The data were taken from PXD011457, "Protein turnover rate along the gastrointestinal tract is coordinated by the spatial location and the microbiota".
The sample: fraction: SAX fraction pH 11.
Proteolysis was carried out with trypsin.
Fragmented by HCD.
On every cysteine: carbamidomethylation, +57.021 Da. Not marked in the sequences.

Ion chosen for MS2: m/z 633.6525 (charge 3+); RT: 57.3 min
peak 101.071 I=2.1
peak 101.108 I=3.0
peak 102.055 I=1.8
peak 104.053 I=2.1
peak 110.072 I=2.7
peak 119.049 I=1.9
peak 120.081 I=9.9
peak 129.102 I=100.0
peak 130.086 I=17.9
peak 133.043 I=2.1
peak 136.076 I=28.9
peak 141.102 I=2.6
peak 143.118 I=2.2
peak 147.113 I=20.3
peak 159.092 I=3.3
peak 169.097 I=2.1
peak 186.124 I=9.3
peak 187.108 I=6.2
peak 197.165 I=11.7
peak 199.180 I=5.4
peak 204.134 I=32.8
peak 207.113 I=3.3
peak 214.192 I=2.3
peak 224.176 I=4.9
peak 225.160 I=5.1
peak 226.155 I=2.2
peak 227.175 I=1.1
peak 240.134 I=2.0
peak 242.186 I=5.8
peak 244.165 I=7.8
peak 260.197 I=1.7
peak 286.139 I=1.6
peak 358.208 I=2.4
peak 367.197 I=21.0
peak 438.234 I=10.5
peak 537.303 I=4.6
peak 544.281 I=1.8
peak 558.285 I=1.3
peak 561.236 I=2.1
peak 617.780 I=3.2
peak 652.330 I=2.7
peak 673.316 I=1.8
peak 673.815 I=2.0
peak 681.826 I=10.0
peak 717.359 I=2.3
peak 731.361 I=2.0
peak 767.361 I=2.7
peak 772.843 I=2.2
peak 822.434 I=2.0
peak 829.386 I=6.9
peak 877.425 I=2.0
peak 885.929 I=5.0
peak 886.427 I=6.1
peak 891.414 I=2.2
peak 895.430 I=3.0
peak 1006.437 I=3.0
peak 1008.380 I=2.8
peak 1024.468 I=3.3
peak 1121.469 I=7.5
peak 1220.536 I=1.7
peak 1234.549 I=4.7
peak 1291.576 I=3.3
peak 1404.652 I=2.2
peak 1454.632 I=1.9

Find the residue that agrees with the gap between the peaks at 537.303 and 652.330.
Observed 115.027, residue mass 115.027, matched to aspartate (D).

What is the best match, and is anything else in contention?
KLIERCGFQDDVAYGK [99%]

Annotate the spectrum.
y1-H2O = 129.10, y2 = 204.13, immonium Y = 136.08, y3 = 367.20, y1 = 147.11, y1-NH3 = 130.09, y4 = 438.23, b11^2 = 681.83, immonium F = 120.08, y2-H2O = 186.12, y14^2 = 829.39, y2-NH3 = 187.11, y15^2 iso1 = 886.43, b2 = 242.19, LI-CO internal = 199.18, b2-NH3 = 225.16, y15^2 = 885.93, b2-H2O = 224.18, y5 = 537.30, y9-H2O = 1024.47, a1 = 101.11, y6 = 652.33, y7 = 767.36, a2 = 214.19, y13^2 = 772.84, immonium C(cam) = 133.04, immonium Q = 101.07, b11-NH3^2 iso1 = 673.82, b12^2 = 731.36, b11-NH3^2 = 673.32, immonium E = 102.06, DVA internal = 286.14, b9-NH3^2 = 558.29, LI internal = 227.18

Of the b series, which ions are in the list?
b2, b11 and b12.

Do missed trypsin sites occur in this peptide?
Total missed: 2 (after K1 and R5).

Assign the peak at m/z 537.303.
m/z 537.303: y5, the last 5 residues (VAYGK), charge 1+.

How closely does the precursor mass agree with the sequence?
The expected m/z is 633.6525, making the error 0.0 ppm.